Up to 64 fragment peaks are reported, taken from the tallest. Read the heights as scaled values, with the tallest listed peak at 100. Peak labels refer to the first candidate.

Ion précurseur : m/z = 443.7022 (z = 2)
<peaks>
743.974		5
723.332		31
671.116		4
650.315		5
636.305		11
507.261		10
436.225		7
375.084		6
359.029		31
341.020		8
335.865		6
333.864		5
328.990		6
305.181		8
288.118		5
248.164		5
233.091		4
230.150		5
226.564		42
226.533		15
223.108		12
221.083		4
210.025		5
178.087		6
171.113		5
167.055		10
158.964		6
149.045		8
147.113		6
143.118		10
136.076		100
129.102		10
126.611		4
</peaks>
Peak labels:
  136.08 imm. Y
  723.33 y7
  223.11 a2
  636.31 y6
  129.10 y1-H2O
  507.26 y5
  305.18 y3
  436.23 y4
  147.11 y1
  230.15 y2-H2O
  288.12 internal SEA
  248.16 y2
  233.09 b2-H2O
Putative IDs:
1. YSEAMGTK - 0.99
Modifications: none; Theoretical neutral mass: 885.3902 Da; Intensity explained: 53%; Cleavages seen: 7 of 7; Protein match: Proline--tRNA ligase (proS, A0A1M7T4W5); Residues: 416-423; Order not fixed by the main ion series: none

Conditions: Sample species: Fervidobacterium gondwanense DSM 13020. The sample: strain: DSM 13020; genome: CP126501. Proteins were subjected to digestion with trypsin. Instrument | Orbitrap Exploris 480.